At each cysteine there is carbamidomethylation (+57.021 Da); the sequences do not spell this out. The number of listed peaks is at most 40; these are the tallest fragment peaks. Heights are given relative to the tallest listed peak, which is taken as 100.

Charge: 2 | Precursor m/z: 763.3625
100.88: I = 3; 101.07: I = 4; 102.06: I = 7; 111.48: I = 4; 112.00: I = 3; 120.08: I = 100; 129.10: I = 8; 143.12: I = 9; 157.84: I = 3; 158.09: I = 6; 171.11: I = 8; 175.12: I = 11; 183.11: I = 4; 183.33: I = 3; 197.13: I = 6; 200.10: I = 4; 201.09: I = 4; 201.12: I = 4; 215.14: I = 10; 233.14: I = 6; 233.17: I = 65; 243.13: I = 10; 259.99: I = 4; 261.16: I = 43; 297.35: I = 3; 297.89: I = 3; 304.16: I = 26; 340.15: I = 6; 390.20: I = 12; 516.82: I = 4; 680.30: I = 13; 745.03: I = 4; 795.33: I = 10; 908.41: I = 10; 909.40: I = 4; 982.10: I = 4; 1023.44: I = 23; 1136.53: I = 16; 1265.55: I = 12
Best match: FLEIDIDNFDER [99%]
Chemical formula: C68H100N16O24 | Monoisotopic mass: 1524.7096 Da | Intensity explained: 75% | Bond coverage: 8 of 11 | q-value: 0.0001 | Protein match: Type VI secretion system contractile sheath small subunit (CNECB9_2260032, A0A1K0ICW1) | Residues: 62-73 | Species: Cupriavidus necator | Observed mass: 1524.710 Da | Order taken from the database: F1-L2, N8-D10
Fragment assignments: {"y1": 175.12, "y2": 304.16, "y5": 680.30, "y6": 795.33, "y7": 908.41, "y8": 1023.44, "y9": 1136.53, "b2": 261.16, "b3": 390.20, "y1-17": 158.09, "a2": 233.17, "internal-LE-28": 215.14, "internal-LE": 243.13, "immonium E": 102.06, "immonium F": 120.08}

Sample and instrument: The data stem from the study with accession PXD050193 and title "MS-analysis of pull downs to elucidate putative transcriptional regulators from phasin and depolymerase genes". The origin of the sample is Cupriavidus necator H16. Sample conditions: strain: Re2058/pCB113 (derived from H16); material: promoter pull-down eluate from crude protein extract; medium: mineral salts medium with canola oil and urea; treatment: promoter DNA pull-down. Cleavage enzyme: trypsin. Instrument = Q Exactive HF. Fragment m/z values are singly charged equivalents where a charge could be assigned, and as recorded otherwise.